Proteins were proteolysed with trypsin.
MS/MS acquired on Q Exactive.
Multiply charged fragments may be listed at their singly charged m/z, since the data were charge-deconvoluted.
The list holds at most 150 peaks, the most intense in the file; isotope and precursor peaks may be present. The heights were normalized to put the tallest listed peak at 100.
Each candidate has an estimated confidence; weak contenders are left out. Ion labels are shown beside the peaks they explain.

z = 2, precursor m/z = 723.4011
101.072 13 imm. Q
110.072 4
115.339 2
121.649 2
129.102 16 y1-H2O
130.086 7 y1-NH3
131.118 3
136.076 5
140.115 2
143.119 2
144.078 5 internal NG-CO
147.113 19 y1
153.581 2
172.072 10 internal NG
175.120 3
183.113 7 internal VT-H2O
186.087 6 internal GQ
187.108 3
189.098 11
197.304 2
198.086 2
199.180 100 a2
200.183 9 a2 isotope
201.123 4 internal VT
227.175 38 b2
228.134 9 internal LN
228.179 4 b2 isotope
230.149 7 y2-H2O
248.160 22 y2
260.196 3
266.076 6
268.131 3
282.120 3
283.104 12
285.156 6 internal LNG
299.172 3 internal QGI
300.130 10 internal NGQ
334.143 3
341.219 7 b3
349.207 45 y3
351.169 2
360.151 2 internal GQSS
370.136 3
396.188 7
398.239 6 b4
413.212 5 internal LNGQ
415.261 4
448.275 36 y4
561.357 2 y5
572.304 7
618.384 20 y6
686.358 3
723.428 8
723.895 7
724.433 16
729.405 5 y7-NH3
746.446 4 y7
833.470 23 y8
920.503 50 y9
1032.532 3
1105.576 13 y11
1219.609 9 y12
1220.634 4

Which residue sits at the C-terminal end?
That is lysine (K).

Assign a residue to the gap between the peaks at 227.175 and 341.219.
Gap 114.044: asparagine (N), residue mass 114.043.

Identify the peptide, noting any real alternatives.
LLNGQSSQGIVTTK
Conf.: confident, 99%
Other possibilities: none found